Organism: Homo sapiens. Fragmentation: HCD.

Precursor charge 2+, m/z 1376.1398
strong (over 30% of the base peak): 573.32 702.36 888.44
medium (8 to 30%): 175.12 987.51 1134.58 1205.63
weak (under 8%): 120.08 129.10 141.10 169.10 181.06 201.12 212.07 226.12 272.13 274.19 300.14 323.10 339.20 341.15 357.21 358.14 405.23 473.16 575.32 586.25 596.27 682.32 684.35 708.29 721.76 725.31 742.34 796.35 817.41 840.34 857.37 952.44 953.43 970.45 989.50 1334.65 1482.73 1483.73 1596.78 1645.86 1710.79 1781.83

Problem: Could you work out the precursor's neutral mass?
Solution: The expression (m/z − 1.00728) × 2 evaluates to 2750.265 Da.

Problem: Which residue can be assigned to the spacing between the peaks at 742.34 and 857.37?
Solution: The gap amounts to 115.03; the matching residue is aspartate (D) at residue mass 115.03.

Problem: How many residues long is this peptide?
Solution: It has 24 residues.

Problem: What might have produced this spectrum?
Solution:
#1 GVDINNEDIADNFEAFVWEPAMVR: 99%

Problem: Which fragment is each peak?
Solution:
175.12 → y1
274.19 → y2
405.23 → y3
573.32 → y5
702.36 → y6
888.44 → y7
987.51 → y8
1134.58 → y9
1205.63 → y10
1334.65 → y11
1710.79 → y14
1781.83 → y15
272.13 → b3
742.34 → b7
857.37 → b8
970.45 → b9
684.35 → y6-18
596.27 → b6-17
725.31 → b7-17
840.34 → b8-17
952.44 → b9-18
129.10 → a2
141.10 → int. PA-28
169.10 → int. PA
300.14 → int. PAM
358.14 → int. NNE
473.16 → int. NNED
120.08 → immonium F

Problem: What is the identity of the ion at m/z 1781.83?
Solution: The signal at m/z 1781.83 corresponds to y15, namely the last 15 residues (ADNFEAFVWEPAMVR), charge 1+.

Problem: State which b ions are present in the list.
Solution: b3, b7, b8 and b9.